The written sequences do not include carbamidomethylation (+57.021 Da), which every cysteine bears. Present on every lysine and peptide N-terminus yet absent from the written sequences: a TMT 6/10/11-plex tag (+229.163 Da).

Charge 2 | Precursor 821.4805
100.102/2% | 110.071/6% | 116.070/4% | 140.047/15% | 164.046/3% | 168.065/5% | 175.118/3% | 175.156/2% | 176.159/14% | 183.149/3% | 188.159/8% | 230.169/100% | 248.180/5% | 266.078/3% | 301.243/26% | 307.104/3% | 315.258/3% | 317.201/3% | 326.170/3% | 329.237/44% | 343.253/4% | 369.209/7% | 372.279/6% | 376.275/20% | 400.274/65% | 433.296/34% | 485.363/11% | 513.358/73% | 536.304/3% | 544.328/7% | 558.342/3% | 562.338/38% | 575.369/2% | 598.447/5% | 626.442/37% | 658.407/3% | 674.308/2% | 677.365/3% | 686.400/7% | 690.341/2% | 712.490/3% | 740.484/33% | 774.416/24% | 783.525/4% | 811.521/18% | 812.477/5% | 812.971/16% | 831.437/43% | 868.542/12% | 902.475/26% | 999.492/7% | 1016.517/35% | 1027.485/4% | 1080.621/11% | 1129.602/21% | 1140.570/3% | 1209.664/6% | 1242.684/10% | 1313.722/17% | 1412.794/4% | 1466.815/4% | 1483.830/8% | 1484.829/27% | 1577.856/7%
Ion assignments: 376.275 = y1 | 433.296 = y2 | 562.338 = y3 | 677.365 = y4 | 774.416 = y5 | 831.437 = y6 | 902.475 = y7 | 1016.517 = y8 | 1129.602 = y9 | 1242.684 = y10 | 1313.722 = y11 | 329.237 = b1 | 400.274 = b2 | 513.358 = b3 | 626.442 = b4 | 740.484 = b5 | 811.521 = b6 | 868.542 = b7 | 1080.621 = b9 | 1209.664 = b10 | 544.328 = y3-H2O | 999.492 = y8-NH3 | 301.243 = a1 | 372.279 = a2 | 485.363 = a3 | 598.447 = a4 | 712.490 = a5 | 783.525 = a6 | 812.477 = precursor-H2O^2 | 812.971 = precursor-NH3^2 | 230.169 = cleaved tag
Candidate: VALINAGPDEGK - confident, 99%
Mods: only the fixed ones
Formula: C67[13C]8H126N16[15N]2O22
Mass error: -2.4 ppm
Share of listed intensity explained: 82%
Cleavages seen: 11 of 11
Neutral mass: 1640.946 Da

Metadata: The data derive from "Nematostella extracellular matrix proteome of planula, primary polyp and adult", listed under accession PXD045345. Sample from Nematostella vectensis. Experimental condition: material: decellularized mesoglea (extracellular matrix). The digest was prepared with trypsin. MS instrument: Q Exactive.